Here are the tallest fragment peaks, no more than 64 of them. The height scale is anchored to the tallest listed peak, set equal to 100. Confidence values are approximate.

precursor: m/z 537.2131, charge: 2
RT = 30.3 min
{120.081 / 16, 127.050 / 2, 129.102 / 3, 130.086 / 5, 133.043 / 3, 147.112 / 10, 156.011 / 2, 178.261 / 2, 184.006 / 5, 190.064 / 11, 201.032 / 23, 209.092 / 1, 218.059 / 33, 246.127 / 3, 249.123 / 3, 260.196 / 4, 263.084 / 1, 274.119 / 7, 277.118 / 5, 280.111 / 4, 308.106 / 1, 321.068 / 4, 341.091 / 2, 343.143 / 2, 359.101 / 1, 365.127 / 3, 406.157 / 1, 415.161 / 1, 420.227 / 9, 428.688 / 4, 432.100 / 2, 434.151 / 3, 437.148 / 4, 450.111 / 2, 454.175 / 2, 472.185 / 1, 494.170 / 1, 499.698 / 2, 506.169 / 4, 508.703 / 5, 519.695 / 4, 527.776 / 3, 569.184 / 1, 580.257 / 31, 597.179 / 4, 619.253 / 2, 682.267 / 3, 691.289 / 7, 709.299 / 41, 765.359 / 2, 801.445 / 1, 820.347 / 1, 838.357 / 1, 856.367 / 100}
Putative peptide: GC[Carbamidomethyl]FEC[Carbamidomethyl]C[Carbamidomethyl]IK
ID confidence: very high
PTMs: carbamidomethylation on C2, carbamidomethylation on C5 and carbamidomethylation on C6
Formula: C43H68N12O14S3
Calculated monoisotopic mass: 1072.4140 Da
Matched intensity: 80%
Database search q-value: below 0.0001
Order not fixed by the main ion series: none
Annotated peaks:
{120.081 / 16 [immonium F], 127.050 / 2 [unknown], 129.102 / 3 [y(1)-18], 130.086 / 5 [y(1)-17], 133.043 / 3 [immonium C(cam)], 147.112 / 10 [y(1)], 156.011 / 2 [unknown], 178.261 / 2 [unknown], 184.006 / 5 [unknown], 190.064 / 11 [a(2)], 201.032 / 23 [unknown], 209.092 / 1 [unknown], 218.059 / 33 [b(2)], 246.127 / 3 [unknown], 249.123 / 3 [internal FE-28], 260.196 / 4 [y(2)], 263.084 / 1 [unknown], 274.119 / 7 [unknown], 277.118 / 5 [internal FE], 280.111 / 4 [internal C[Carbamidomethyl]F-28], 308.106 / 1 [internal C[Carbamidomethyl]F], 321.068 / 4 [internal C[Carbamidomethyl]C[Carbamidomethyl]], 341.091 / 2 [unknown], 343.143 / 2 [unknown], 359.101 / 1 [unknown], 365.127 / 3 [b(3)], 406.157 / 1 [unknown], 415.161 / 1 [unknown], 420.227 / 9 [y(3)], 428.688 / 4 [y(6)^2], 432.100 / 2 [internal EC[Carbamidomethyl]C[Carbamidomethyl]-18], 434.151 / 3 [internal C[Carbamidomethyl]C[Carbamidomethyl]I], 437.148 / 4 [internal C[Carbamidomethyl]FE], 450.111 / 2 [internal EC[Carbamidomethyl]C[Carbamidomethyl]], 454.175 / 2 [unknown], 472.185 / 1 [unknown], 494.170 / 1 [b(4)], 499.698 / 2 [y(7)-18^2], 506.169 / 4 [unknown], 508.703 / 5 [y(7)^2], 519.695 / 4 [unknown], 527.776 / 3 [unknown], 569.184 / 1 [unknown], 580.257 / 31 [y(4)], 597.179 / 4 [internal C[Carbamidomethyl]FEC[Carbamidomethyl]], 619.253 / 2 [unknown], 682.267 / 3 [unknown], 691.289 / 7 [y(5)-18], 709.299 / 41 [y(5)], 765.359 / 2 [unknown], 801.445 / 1 [unknown], 820.347 / 1 [unknown], 838.357 / 1 [y(6)-18], 856.367 / 100 [y(6)]}

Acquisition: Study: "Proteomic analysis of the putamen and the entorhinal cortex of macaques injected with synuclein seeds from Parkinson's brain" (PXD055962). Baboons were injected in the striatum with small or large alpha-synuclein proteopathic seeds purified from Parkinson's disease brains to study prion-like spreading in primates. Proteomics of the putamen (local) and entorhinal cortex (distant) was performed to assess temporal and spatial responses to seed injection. Experimental condition: organism: Papio (baboon). Protein digestion was performed with trypsin. The measurements used Orbitrap Fusion Lumos as the mass spectrometer and HCD for fragmentation.